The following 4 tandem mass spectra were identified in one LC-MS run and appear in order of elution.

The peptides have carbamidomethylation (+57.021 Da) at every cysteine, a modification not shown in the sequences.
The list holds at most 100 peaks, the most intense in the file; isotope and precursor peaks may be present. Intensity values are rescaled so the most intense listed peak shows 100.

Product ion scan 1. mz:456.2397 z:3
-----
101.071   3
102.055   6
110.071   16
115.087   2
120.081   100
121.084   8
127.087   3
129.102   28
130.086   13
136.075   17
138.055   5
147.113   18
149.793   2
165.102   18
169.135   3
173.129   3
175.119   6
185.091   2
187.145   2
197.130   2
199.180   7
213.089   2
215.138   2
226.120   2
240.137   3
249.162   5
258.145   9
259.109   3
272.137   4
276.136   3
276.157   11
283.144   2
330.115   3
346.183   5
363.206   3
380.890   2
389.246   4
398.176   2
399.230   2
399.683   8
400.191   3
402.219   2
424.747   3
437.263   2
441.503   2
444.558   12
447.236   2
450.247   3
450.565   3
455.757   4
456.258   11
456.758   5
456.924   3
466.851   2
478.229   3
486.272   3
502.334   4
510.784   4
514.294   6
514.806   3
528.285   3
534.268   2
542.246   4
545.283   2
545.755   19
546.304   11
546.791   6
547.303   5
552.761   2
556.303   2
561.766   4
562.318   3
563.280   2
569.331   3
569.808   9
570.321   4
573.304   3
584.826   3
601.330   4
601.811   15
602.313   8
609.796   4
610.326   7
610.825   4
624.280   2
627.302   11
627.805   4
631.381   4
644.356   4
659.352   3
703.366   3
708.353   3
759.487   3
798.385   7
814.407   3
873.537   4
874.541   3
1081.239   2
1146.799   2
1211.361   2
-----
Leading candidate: FQAM(ox)NKELIEK
Assignment confidence: 99%
Molecular formula: C60H99N15O19S
Labelled peaks: 147.113 -> y1 +K, 276.157 -> y2 +E, 389.246 -> y3 +I, 502.334 -> y4 +L, 631.381 -> y5 +E, 437.263 -> y7^2+ +NK, 510.784 -> y8^2+ +M(ox), 546.304 -> y9^2+ +A, 610.326 -> y10^2+ +Q, 276.136 -> b2 +FQ, 129.102 -> y1-H2O, 130.086 -> y1-NH3, 258.145 -> y2-H2O, 514.294 -> y9-CH4SO^2+, 601.330 -> y10-H2O^2+, 601.811 -> y10-NH3^2+, 259.109 -> b2-NH3, 450.247 -> precursor-H2O^3+, 450.565 -> precursor-NH3^3+, 101.071 -> Imm-Q, 102.055 -> Imm-E, 120.081 -> Imm-F, 121.084 -> Imm-F 13C, 602.313 -> y10-NH3^2+ 13C, 610.825 -> y10^2+ 13C

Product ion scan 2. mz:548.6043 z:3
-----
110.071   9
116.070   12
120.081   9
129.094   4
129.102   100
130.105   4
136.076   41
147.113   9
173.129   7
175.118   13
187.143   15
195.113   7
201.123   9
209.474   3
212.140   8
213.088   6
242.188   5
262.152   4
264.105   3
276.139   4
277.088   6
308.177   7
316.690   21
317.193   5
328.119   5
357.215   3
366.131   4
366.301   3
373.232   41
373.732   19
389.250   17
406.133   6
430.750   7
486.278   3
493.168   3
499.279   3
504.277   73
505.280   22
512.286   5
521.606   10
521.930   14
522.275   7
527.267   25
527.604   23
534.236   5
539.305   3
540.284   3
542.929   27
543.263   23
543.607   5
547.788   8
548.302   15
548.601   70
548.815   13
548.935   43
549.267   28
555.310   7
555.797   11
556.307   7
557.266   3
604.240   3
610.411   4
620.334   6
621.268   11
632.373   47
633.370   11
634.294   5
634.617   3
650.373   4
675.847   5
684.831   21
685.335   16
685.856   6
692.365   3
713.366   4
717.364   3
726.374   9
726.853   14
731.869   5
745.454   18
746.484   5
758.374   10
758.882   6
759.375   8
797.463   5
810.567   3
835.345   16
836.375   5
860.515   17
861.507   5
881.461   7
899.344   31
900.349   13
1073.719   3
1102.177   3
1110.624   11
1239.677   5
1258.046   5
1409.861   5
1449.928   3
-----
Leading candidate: KM(ox)EESYDLKDTLR
Assignment confidence: 99%
Molecular formula: C69H114N18O26S
Labelled peaks: 175.118 -> y1 +R, 389.250 -> y3 +TL, 504.277 -> y4 +D, 632.373 -> y5 +K, 316.690 -> y5^2+, 745.454 -> y6 +L, 373.232 -> y6^2+, 430.750 -> y7^2+ +D, 512.286 -> y8^2+ +Y, 555.797 -> y9^2+ +S, 684.831 -> y11^2+ +EE, 276.139 -> b2 +KM(ox), 899.344 -> b7, 308.177 -> y5-NH3^2+, 212.140 -> b2-CH4SO, 835.345 -> b7-CH4SO, 527.267 -> precursor-CH4SO^3+, 542.929 -> precursor-NH3^3+, 548.601 -> precursor^3+, 242.188 -> int. LK, 357.215 -> int. DLK, 366.131 -> int. SYD, 136.076 -> Imm-Y, 317.193 -> y5^2+ 13C, 373.732 -> y6^2+ 13C, 505.280 -> y4 13C, 527.604 -> precursor-CH4SO^3+ 13C, 543.263 -> precursor-NH3^3+ 13C, 548.935 -> precursor^3+ 13C, 549.267 -> precursor^3+ 13C2, 685.335 -> y11^2+ 13C, 900.349 -> b7 13C

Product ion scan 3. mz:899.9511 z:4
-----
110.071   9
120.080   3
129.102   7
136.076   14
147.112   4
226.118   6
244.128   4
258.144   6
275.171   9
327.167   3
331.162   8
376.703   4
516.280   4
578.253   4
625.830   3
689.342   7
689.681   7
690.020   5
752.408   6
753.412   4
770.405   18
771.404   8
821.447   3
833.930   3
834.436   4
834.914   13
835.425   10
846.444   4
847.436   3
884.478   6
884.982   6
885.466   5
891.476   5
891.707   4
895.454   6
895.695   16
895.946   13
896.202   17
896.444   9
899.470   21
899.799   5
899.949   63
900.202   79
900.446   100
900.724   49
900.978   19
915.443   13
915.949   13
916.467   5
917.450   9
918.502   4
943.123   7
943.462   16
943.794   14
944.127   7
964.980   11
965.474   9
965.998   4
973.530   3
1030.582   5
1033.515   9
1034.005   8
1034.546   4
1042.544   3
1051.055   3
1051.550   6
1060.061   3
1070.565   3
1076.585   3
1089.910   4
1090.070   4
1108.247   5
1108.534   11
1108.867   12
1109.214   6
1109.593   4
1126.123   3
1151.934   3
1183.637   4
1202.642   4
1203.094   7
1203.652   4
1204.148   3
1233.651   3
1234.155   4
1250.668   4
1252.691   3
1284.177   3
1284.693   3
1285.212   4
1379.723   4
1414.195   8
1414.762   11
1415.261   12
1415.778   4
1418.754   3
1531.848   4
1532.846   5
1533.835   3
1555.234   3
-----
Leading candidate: KDSPQTIPTYTDALHVYSTVEGYIAYRHDQK
Assignment confidence: 90%
Molecular formula: C161H242N42O52
Labelled peaks: 147.112 -> y1 +K, 275.171 -> y2 +Q, 917.450 -> y7, 625.830 -> y10^2+ +GYI, 833.930 -> y14^2+, 915.443 -> y15^2+ +Y, 964.980 -> y16^2+ +V, 1033.515 -> y17^2+ +H, 689.342 -> y17^3+, 1090.070 -> y18^2+ +L, 1414.195 -> y24^2+, 943.123 -> y24^3+, 244.128 -> b2 +KD, 331.162 -> b3 +S, 770.405 -> b7, 834.914 -> b15^2+, 965.998 -> b17^2+ +VY, 129.102 -> y1-H2O, 258.144 -> y2-NH3, 226.118 -> b2-H2O, 752.408 -> b7-H2O, 376.703 -> b7-H2O^2+, 895.454 -> precursor-H2O^4+, 895.695 -> precursor-NH3^4+, 899.949 -> precursor^4+, 327.167 -> int. PQT, 110.071 -> Imm-H, 136.076 -> Imm-Y, 689.681 -> y17^3+ 13C, 690.020 -> y17^3+ 13C2, 753.412 -> b7-H2O 13C, 771.404 -> b7 13C, 834.436 -> y14^2+ 13C, 895.946 -> precursor-NH3^4+ 13C, 896.202 -> precursor-NH3^4+ 13C2, 900.202 -> precursor^4+ 13C, 900.446 -> precursor^4+ 13C2, 915.949 -> y15^2+ 13C, 943.462 -> y24^3+ 13C, 943.794 -> y24^3+ 13C2, 944.127 -> y24^3+ 13C3, 965.474 -> y16^2+ 13C

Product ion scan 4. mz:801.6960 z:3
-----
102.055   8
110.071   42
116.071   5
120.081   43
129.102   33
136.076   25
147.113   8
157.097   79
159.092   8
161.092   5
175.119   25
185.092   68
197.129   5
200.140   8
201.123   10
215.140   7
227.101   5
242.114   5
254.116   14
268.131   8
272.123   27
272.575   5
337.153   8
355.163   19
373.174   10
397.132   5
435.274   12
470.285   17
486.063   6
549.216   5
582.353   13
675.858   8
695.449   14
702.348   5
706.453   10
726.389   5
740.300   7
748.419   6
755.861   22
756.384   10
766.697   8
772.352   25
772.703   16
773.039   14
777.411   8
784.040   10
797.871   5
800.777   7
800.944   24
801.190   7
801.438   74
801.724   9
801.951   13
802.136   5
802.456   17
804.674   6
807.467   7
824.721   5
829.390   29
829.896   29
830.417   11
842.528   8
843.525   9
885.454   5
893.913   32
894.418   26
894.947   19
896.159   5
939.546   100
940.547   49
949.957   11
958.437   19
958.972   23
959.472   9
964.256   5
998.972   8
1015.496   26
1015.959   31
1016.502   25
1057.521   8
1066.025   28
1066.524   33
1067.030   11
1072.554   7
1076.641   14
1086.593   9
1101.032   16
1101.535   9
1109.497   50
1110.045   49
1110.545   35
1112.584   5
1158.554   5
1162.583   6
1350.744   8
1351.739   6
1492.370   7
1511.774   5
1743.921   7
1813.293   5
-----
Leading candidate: SPSTNEEFCCNHPFLFFIR via the M+1 peak
Assignment confidence: 90%
Molecular formula: C108H152N28O31S2
Labelled peaks: 175.119 -> y1 +R, 435.274 -> y3 +FI, 939.546 -> y7, 470.285 -> y7^2+, 755.861 -> y11^2+, 829.390 -> y12^2+ +F, 893.913 -> y13^2+ +E, 958.437 -> y14^2+ +E, 1109.497 -> y17^2+ +STN, 772.352 -> y18^3+ +P, 185.092 -> b2 +SP, 272.123 -> b3 +S, 373.174 -> b4 +T, 254.116 -> b3-H2O, 355.163 -> b4-H2O, 157.097 -> a2, 102.055 -> Imm-E, 110.071 -> Imm-H, 120.081 -> Imm-F, 829.896 -> y12^2+ 13C, 894.418 -> y13^2+ 13C, 940.547 -> y7 13C

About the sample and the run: Sample: Homo sapiens. Precursors were fragmented using HCD.